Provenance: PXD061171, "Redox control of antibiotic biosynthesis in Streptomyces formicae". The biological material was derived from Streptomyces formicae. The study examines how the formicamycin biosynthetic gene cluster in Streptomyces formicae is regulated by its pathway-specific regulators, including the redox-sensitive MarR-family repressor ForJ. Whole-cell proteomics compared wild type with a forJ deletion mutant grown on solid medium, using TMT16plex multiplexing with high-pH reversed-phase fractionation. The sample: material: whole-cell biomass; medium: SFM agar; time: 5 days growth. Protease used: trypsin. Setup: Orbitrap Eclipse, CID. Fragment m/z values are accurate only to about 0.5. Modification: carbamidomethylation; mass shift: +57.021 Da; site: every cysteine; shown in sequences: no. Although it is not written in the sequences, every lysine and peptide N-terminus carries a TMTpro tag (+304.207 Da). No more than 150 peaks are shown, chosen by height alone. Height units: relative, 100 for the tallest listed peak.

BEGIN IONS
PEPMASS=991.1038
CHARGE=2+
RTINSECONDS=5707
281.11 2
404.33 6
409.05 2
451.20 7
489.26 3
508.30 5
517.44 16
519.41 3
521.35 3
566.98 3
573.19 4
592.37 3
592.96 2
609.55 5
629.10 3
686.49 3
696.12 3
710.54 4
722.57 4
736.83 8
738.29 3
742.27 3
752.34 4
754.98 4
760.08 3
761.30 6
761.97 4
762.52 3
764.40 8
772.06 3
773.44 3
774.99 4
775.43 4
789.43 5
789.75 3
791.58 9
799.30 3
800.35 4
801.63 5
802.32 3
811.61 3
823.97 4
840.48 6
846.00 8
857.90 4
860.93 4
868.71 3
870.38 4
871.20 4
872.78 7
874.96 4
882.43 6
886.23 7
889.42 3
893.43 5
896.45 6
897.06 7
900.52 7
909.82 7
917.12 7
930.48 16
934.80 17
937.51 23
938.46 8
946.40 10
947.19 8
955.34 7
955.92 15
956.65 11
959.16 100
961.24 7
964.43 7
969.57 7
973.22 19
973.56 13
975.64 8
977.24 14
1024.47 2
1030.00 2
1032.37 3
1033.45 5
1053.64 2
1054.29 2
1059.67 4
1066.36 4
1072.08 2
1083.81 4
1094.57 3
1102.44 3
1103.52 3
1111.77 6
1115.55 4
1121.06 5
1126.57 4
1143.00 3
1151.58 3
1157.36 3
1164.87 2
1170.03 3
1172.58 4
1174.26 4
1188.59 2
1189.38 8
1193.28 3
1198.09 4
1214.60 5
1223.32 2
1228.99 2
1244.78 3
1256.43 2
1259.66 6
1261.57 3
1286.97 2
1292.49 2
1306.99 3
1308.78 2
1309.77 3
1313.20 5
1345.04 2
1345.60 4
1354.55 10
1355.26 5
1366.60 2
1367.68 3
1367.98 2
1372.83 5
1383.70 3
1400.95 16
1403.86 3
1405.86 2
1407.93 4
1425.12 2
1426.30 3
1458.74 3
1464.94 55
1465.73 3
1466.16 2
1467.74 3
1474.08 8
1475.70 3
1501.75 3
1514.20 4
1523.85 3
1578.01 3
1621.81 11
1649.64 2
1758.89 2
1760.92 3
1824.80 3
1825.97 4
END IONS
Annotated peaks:
y2: 508.30
y3: 609.55
y4: 722.57
y11: 1464.94
y12: 1578.01
b1: 404.33
b2: 517.44
b7: 1059.67
b10: 1372.83
b11: 1474.08
Interpretation: VIPGM(ox)IQSILTGK
Confidence: very high
Modified residues: oxidation on M5
Molecular formula: C77[13C]14H159N17[15N]4O24S
Theoretical neutral mass: 1980.1939 Da
Precursor mass error: -0.4 ppm
Backbone bonds with an ion: 6 of 12
Protein match: Sugar ABC transporter, sugar-binding protein (KY5_1999c, A0A291Q6B2)
Residues: 399-411
Species: Streptomyces formicae
Neutral mass: 1980.193 Da